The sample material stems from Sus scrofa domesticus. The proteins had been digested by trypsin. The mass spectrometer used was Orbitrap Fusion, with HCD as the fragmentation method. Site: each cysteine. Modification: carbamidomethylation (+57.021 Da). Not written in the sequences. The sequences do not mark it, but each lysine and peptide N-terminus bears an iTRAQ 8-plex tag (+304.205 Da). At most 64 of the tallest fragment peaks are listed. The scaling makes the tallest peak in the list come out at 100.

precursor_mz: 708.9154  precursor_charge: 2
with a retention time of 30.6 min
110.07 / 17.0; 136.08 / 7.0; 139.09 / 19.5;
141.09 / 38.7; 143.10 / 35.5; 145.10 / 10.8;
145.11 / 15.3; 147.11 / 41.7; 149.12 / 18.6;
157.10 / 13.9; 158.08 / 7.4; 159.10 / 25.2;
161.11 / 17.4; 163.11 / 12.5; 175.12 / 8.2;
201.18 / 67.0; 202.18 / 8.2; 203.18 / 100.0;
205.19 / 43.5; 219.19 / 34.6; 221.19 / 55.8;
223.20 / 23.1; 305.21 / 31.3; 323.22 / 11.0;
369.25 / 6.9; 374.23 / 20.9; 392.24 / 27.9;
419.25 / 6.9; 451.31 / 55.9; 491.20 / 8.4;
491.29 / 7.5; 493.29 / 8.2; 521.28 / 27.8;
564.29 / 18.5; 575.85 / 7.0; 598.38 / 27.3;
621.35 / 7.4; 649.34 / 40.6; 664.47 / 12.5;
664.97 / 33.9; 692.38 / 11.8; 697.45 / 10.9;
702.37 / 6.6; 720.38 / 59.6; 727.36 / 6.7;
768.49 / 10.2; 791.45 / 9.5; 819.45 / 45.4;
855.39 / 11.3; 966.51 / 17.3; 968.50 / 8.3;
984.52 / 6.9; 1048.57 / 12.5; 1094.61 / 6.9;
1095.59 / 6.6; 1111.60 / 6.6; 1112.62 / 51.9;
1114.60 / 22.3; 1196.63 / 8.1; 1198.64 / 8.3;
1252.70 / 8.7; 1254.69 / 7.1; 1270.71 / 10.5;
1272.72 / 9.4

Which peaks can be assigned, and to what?
  451.31 y1 +K
  598.38 y2 +F
  697.45 y3 +V
  768.49 y4 +A
  392.24 b1 +S
  521.28 b2 +E
  649.34 b3 +Q
  720.38 b4 +A
  819.45 b5 +V
  966.51 b6 +F
  702.37 b4-H2O
  493.29 a2
  621.35 a3
  692.38 a4
  791.45 a5
  305.21 whole tag

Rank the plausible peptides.
SEQAVFK (confident, 99%)

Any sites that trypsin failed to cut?
No missed cleavages.

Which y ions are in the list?
y1, y2, y3 and y4.

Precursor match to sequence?
The calculated m/z equals 708.9190; accordingly, the error equals -5.0 ppm.